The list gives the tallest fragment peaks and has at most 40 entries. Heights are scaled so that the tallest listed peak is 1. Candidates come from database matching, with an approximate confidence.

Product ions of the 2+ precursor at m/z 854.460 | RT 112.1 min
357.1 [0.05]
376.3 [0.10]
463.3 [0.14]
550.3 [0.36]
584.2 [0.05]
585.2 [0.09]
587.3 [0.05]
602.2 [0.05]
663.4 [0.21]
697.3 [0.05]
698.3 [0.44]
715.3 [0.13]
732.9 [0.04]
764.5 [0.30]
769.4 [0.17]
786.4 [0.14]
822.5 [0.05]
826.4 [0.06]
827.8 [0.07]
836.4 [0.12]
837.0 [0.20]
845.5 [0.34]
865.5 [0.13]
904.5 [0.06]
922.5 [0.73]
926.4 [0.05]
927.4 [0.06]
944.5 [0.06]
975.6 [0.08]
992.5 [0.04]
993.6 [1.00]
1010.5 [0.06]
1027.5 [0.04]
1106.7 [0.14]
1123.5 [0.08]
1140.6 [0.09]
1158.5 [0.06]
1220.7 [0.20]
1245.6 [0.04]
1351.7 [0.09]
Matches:
1) QDLMNIAGTTLSSK[+229.1629], 99%
Calculated monoisotopic mass: 1706.9076 Da
Share of listed intensity explained: 89%
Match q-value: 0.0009
Source protein: T-complex protein 1 subunit beta (CCT2, P78371)
Observed mass: 1706.905 Da
Annotated peaks:
357.1  b3
376.3  y1
463.3  y2
550.3  y3
584.2  b5-H2O
585.2  b5-NH3
602.2  b5
663.4  y4
697.3  b6-H2O
698.3  b6-NH3
715.3  b6
732.9  y12²⁺
764.5  y5
769.4  b7-NH3
786.4  b7
826.4  b8-NH3
845.5  p-H2O²⁺
865.5  y6
904.5  y7-H2O
922.5  y7
926.4  b9-H2O
927.4  b9-NH3
944.5  b9
975.6  y8-H2O
993.6  y8
1027.5  b10-H2O
1106.7  y9
1140.6  b11-H2O
1158.5  b11
1220.7  y10
1245.6  b12
1351.7  y11

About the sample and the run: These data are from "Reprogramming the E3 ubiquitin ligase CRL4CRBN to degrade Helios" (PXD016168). Sample species: Homo sapiens. The sample: run type: fraction series; strain: Jurkat; material: cells; health: T-cell acute lymphoblastic leukemia cell line; time: 4 hours; tmt channels: vehicle (DMSO) x3, ALV1 1 µM, ALV2 1 µM; fraction: 1. Enzymatic digestion was performed using trypsin. MS instrument: Orbitrap Fusion Lumos | fragmentation: CID. Fragment masses are of low resolution, good to about 0.5 m/z.